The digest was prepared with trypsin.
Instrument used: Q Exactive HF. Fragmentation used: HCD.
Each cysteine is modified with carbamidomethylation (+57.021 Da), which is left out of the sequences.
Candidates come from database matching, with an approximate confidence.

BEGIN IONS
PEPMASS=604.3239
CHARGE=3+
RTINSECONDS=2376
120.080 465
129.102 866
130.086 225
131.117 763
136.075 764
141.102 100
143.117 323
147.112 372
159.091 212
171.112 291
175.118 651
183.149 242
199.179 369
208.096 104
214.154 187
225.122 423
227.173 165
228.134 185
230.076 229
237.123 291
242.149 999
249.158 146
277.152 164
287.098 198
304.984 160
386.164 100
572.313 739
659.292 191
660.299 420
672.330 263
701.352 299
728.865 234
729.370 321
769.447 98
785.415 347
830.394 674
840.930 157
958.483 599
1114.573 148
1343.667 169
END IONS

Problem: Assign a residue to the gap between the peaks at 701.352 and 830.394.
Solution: Observed 129.042, residue mass 129.043, matched to glutamate (E).

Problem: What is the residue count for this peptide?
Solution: The peptide has 16 residues.

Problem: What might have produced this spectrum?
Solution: IQLINDGVKEEPTAQR (confidence 99%)

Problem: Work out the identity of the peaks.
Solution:
| m/z | ion |
|---|---|
| 175.12 | y1 +R |
| 572.31 | y5 |
| 701.35 | y6 +E |
| 830.39 | y7 +E |
| 958.48 | y8 +K |
| 1114.57 | y10 +GV |
| 1343.67 | y12 +ND |
| 672.33 | y12++ |
| 728.87 | y13++ +I |
| 785.42 | y14++ +L |
| 242.15 | b2 +IQ |
| 840.93 | y15-NH3++ |
| 225.12 | b2-NH3 |
| 214.15 | a2 |
| 199.18 | int. LI-CO |
| 227.17 | int. LI |
| 228.13 | int. IN |
| 230.08 | int. ND |
| 287.10 | int. NDG |
| 386.16 | int. NDGV |
| 729.37 | y13++ iso1 |

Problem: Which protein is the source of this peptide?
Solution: Proliferation marker protein Ki-67 (Mki67, E9PVX6), residues 2667 to 2682.